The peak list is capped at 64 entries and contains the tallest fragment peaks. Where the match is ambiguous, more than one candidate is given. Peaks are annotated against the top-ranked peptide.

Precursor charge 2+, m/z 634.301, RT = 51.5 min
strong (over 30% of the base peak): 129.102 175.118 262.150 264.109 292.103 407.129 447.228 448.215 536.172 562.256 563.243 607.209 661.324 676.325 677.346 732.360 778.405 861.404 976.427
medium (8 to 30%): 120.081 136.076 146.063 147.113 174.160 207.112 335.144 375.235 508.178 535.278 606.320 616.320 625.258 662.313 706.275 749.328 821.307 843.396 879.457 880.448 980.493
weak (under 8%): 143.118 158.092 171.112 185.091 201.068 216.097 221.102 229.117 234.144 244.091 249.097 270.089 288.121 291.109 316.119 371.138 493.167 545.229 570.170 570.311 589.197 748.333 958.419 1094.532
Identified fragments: 175.118 [y1 +R], 535.278 [y5], 606.320 [y6 +A], 677.346 [y7 +A], 778.405 [y8 +T], 879.457 [y9 +T], 980.493 [y10 +T], 1094.532 [y11 +N], 158.092 [y1-NH3], 270.089 [b2-H2O], 371.138 [b3-H2O], 146.063 [a1]
Candidate peptides:
* (+42.01)-MNTTTAATSTAR - 0.99
Modified residues: acetylation on the N-terminus
Monoisotopic mass: 1266.5874 Da
Intensity explained: 18%
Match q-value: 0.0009
Protein: Serine transporter (VC_1301, Q9KSF5)
Organism: Vibrio cholerae
Measured neutral mass: 1266.587 Da

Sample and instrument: Species sampled: Vibrio cholerae O1 biovar El Tor str. N16961. Recorded for this sample: material: cell lysate immunoprecipitate; genotype: wild type with SPA-tagged vcdP over-expression plasmid; treatment: anti-FLAG pull-down; medium: LB; time: mid-log phase. Digestion enzyme: trypsin. Fragmentation was carried out by HCD, with Q Exactive Plus as the instrument.